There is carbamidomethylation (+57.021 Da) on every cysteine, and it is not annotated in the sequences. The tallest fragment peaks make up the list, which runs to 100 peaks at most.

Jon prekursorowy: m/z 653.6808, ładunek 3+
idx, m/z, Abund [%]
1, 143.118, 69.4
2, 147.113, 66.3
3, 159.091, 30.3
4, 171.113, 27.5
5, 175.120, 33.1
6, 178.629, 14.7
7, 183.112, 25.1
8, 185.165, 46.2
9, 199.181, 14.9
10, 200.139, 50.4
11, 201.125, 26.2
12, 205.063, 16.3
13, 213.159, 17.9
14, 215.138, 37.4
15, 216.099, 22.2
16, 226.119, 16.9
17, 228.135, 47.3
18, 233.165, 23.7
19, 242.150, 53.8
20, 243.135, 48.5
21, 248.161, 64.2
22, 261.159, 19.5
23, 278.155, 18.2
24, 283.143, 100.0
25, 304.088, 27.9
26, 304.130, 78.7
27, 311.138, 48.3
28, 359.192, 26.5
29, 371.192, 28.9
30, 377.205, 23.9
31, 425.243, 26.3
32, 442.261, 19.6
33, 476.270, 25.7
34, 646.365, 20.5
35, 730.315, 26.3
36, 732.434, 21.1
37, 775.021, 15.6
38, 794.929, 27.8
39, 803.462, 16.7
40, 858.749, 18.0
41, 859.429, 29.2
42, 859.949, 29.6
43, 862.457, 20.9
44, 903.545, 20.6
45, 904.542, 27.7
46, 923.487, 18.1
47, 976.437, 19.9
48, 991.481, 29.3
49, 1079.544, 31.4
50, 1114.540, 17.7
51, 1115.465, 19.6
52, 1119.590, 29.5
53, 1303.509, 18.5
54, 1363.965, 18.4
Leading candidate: AGIEVQEIKESEAVVETK
Conf.: high
Modified residues: none
Elemental formula: C84H143N21O32
Theoretical neutral mass: 1958.0208 Da
Matched intensity: 25%
Backbone bonds with an ion: 10 of 17
From protein: Peptidyl-glycine alpha-amidating monooxygenase (PAM, P10731)
Residues: 820-837
Species: Bos taurus
Neutral mass: 1958.021 Da
Fragment annotation: 147.113 is y1; 242.150 is b3; 248.161 is y2; 359.192 is y3-H2O; 371.192 is b4; 377.205 is y3; 476.270 is y4; 646.365 is y6; 794.929 is y14^2+; 862.457 is y8; 991.481 is y9; 1119.590 is y10

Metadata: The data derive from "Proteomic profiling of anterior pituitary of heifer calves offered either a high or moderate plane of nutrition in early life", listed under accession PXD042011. organism=Bos taurus. Sample details: material: anterior pituitary; time: 21 weeks of age. Protease: trypsin. Mass spectrometer: Q Exactive HF. Fragmentation method: HCD.